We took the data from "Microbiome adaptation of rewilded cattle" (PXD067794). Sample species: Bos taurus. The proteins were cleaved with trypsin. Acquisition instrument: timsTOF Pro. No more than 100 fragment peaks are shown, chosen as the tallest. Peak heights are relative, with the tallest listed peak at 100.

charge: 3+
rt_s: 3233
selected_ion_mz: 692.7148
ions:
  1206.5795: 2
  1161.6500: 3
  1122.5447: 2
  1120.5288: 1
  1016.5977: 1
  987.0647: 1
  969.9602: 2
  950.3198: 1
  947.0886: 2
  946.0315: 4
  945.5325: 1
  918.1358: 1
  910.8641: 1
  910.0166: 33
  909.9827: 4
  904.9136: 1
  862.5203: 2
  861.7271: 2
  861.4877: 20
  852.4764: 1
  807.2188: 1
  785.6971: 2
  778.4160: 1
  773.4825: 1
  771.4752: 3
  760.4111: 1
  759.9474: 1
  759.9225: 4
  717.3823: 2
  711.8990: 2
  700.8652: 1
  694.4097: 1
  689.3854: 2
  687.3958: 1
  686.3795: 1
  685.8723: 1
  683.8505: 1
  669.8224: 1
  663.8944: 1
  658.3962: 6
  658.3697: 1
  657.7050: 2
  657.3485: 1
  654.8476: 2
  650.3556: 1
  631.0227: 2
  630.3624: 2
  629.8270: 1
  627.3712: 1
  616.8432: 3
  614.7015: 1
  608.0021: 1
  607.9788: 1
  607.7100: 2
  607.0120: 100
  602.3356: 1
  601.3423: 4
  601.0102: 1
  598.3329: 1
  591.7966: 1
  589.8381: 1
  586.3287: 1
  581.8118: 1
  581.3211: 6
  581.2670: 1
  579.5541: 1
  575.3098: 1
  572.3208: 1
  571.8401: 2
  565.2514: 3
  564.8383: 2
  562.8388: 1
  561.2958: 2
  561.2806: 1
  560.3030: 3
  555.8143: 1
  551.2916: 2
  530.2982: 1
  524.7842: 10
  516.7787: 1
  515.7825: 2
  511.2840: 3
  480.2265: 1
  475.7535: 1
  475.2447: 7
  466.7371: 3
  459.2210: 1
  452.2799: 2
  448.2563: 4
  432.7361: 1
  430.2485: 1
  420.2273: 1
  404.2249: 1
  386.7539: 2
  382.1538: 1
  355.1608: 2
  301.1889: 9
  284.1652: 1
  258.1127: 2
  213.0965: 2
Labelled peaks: 301.19 is y3 | 448.26 is y4 | 658.40 is y6 | 771.48 is y7 | 571.84 is y12 2+ | 861.49 is y18 2+ | 910.02 is y19 2+ | 607.01 is y19 3+ | 945.53 is y20 2+ | 258.11 is b3 | 355.16 is b4 | 1206.58 is b14 | 284.17 is y3-NH3 | 430.25 is y4-H2O | 852.48 is y18-H2O 2+ | 459.22 is b10-NH3 2+ | 700.87 is b16-H2O 2+
Likeliest peptide: DAAPPTRPGAGAGSVLPLFPGK
Chance of being right: 90%
Alternative assignments: n/a
Calculated mass: 2075.1164 Da
Explained intensity: 55%
Protein: Serpin family D member 1 (SERPIND1, F6R4P6)
Taxon: Bos taurus
Neutral mass: 2075.123 Da
Peptide ends: one end was not made by the enzyme